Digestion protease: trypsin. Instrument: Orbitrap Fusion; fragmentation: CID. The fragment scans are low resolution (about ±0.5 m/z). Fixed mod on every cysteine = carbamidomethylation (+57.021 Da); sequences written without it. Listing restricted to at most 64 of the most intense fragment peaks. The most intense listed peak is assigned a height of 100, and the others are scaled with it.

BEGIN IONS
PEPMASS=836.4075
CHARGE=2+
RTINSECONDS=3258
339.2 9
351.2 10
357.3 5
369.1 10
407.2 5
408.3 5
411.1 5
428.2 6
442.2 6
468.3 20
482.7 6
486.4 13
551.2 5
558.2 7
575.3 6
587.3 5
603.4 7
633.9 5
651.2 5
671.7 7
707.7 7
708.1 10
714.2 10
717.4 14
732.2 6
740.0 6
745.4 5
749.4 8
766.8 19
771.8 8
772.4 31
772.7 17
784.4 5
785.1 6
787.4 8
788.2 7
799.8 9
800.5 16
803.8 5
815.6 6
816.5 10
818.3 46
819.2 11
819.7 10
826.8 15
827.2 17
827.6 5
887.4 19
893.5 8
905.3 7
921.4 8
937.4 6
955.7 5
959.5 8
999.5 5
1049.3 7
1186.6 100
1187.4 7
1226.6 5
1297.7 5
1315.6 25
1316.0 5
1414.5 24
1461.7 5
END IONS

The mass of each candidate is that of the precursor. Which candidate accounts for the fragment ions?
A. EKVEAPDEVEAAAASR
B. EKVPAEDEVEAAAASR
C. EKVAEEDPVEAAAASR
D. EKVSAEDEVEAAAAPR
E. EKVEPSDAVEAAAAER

EKVEPSDAVEAAAAER, choice E.

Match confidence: 0.99
Peak annotations:
y(7)	717.4
y(8)	816.5
y(9)	887.4
y(12)	1186.6
y(13)	1315.6
y(14)	1414.5
y(14)++	708.1
y(15)++	772.4
b(3)	357.3
b(4)	486.4
b(12)	1226.6
b(13)	1297.7
y(4)-H2O	428.2
b(3)-H2O	339.2
b(4)-H2O	468.3
prec-H2O++	827.2
y(12) 13C	1187.4